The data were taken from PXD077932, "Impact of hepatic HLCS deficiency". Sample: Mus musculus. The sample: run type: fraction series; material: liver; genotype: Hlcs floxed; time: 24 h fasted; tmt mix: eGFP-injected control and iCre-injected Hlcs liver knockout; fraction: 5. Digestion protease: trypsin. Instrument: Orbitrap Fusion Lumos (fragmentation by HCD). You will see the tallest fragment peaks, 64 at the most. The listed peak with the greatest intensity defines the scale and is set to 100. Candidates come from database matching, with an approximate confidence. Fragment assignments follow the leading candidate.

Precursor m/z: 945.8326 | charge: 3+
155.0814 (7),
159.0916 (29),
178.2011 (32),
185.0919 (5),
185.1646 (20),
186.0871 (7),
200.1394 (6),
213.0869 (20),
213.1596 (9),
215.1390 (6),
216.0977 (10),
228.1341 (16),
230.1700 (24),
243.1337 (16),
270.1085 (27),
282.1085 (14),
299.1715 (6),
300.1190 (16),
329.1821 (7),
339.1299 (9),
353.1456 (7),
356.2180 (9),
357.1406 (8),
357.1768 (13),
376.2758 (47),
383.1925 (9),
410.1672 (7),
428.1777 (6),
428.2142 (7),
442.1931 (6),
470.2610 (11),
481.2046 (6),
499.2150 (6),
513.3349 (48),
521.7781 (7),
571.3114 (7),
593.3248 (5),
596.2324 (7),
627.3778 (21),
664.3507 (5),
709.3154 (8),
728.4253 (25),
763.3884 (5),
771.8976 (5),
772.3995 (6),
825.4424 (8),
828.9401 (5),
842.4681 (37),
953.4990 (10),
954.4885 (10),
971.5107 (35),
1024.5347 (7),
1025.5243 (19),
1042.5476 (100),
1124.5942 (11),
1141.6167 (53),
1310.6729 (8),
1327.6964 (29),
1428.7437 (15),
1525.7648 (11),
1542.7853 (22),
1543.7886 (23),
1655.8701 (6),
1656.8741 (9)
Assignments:
- y1, 376.2758
- y2, 513.3349
- y3, 627.3778
- y4, 728.4253
- y5, 842.4681
- y6, 971.5107
- y7, 1042.5476
- y7(2+), 521.7781
- y8, 1141.6167
- y8(2+), 571.3114
- y9, 1327.6964
- y9(2+), 664.3507
- y10, 1428.7437
- y11, 1542.7853
- y11(2+), 771.8976
- y12, 1655.8701
- b2, 213.1596
- y5-NH3, 825.4424
- y6-H2O, 953.4990
- y6-NH3, 954.4885
- y7-H2O, 1024.5347
- y7-NH3, 1025.5243
- y8-NH3, 1124.5942
- y9-NH3, 1310.6729
- y11-NH3, 1525.7648
- y11-NH3(2+), 763.3884
- a2, 185.1646
- GP internal, 155.0814
- PD-CO internal, 185.0919
- AN internal, 186.0871
- NL-CO internal, 200.1394
- PD internal, 213.0869
- LE-CO internal, 215.1390
- NT internal, 216.0977
- NL internal, 228.1341
- LE internal, 243.1337
- GPD internal, 270.1085
- PDS-H2O internal, 282.1085
- ANL internal, 299.1715
- PDS internal, 300.1190
- INT internal, 329.1821
- LEL internal, 356.2180
- GPDS internal, 357.1406
- NLE internal, 357.1768
- LGPD internal, 383.1925
- ANLE internal, 428.2142
- PDSAA internal, 442.1931
- NLEL internal, 470.2610
- W immonium, 159.0916
- tag ion, 230.1700
- y11(2+)+i, 772.3995
- y11+i, 1543.7886
- y12+i, 1656.8741
Plausible peptides: {"VLGPDSAANLELINTWVAENTNHK(tmt)": 0.99}
Modifications: a TMT 6/10/11-plex tag on K24
Chemical formula: C122[13C]4H200N33[15N]O40
Calculated monoisotopic mass: 2834.4766 Da
Matched intensity: 90%
Species: Mus musculus
Precursor neutral mass: 2834.476 Da